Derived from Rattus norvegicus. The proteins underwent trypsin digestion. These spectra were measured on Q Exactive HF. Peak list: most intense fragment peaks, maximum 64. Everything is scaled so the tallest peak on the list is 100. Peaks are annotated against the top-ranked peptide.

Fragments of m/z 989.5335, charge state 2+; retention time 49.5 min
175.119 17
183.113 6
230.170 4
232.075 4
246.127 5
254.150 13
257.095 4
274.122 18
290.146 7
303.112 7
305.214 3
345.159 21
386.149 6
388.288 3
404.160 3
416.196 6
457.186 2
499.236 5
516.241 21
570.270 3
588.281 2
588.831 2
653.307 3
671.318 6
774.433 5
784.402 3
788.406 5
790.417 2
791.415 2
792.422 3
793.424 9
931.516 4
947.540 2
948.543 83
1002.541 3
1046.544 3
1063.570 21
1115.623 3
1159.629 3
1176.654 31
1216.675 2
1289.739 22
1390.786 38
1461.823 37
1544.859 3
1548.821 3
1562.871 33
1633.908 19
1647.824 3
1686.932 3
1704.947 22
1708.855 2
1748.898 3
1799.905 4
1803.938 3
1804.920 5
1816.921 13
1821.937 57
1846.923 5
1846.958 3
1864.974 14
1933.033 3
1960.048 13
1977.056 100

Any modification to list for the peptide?
Yes, list carbamidomethylation on C2 and a TMTpro tag on K11.

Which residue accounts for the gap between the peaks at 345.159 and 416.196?
The step is 71.037; alanine (A) has residue mass 71.037 and matches it.

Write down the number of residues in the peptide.
Number of residues: 15.

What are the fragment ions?
  948.543 y5
  1390.786 y9
  1461.823 y10
  1562.871 y11
  1176.654 y7
  1704.947 y13
  1289.739 y8
  516.241 y4
  345.159 b3
  1063.570 y6
  1633.908 y12
  274.122 b2
  175.119 y1
  1864.974 y14
  303.112 internal C(cam)AA
  290.146 y2
  416.196 b4
  671.318 b7-H2O
  499.236 b5-H2O
  774.433 internal DK(tmtpro)PE
  246.127 a2
  232.075 internal C(cam)A
  931.516 y5-NH3
  1046.544 y6-NH3
  1803.938 b14
  570.270 b6-H2O
  784.402 b8-H2O
  1686.932 y13-H2O
  305.214 tag ion
  1544.859 y11-H2O
  1159.629 y7-NH3
  404.160 internal C(cam)AAT
  1846.958 y14-H2O
  588.281 b6
  588.831 y7++

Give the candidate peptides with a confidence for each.
* LC(cam)AATATILDK(tmtpro)PEDR (very strong, 99%)

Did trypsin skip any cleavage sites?
Zero missed sites.

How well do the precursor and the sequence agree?
Calculated m/z 989.5336 implies an error of -0.1 ppm.

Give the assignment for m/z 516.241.
Ion: y4. m/z: 516.241. Corresponds to the last 4 residues (PEDR), charge 1+.

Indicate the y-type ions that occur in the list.
y1, y2, y4, y5, y6, y7, y8, y9, y10, y11, y12, y13 and y14.